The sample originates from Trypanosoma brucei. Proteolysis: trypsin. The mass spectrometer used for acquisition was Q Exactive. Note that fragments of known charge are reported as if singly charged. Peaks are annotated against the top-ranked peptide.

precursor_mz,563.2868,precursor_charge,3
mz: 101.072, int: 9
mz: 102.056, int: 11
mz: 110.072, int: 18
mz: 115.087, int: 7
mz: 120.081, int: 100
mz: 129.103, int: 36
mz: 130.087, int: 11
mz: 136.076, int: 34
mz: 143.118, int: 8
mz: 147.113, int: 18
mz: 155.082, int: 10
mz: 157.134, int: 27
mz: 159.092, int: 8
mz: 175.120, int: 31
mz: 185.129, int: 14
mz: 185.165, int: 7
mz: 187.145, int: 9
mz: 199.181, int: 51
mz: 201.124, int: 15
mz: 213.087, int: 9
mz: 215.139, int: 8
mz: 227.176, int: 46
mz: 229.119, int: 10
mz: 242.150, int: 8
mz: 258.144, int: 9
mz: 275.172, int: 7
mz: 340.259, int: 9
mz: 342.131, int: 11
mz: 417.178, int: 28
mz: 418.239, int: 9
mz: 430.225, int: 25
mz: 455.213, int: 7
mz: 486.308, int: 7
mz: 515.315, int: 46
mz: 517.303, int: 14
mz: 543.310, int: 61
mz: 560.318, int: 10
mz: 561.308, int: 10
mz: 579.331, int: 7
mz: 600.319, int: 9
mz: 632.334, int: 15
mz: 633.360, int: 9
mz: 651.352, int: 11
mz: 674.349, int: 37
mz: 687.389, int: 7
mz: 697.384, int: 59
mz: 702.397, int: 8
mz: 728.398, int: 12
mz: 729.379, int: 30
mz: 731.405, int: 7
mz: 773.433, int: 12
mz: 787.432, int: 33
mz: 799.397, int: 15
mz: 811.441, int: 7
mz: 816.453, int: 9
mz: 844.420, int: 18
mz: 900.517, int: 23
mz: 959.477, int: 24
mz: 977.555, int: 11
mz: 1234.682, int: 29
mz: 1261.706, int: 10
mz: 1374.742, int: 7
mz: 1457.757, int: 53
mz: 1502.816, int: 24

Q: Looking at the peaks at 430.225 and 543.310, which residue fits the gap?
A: The gap amounts to 113.085; the matching residue is leucine or isoleucine (L/I) at residue mass 113.084.

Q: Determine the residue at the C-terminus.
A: K = lysine.

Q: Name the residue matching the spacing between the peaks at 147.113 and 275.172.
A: Measured gap 128.059 versus residue mass 128.059: a match to glutamine (Q).

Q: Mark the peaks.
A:
  101.072 Q immonium
  102.056 E immonium
  120.081 F immonium
  129.103 y1-H2O
  130.087 y1-NH3
  147.113 y1
  258.144 y2-NH3
  275.172 y2
  342.131 internal PDE
  417.178 internal PGFD
  430.225 b3
  455.213 internal PDEL
  515.315 a4
  517.303 y4
  543.310 b4
  632.334 y5
  697.384 b6
  729.379 y6
  959.477 b8

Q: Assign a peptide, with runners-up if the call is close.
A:
1. RLC[+57.0215]LPGFDPDELQK 99%

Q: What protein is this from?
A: Branched-chain amino acid aminotransferase, putative (30M24.285, Q586R0), residues 104 to 117; the same sequence is also encoded elsewhere (other genes: 1).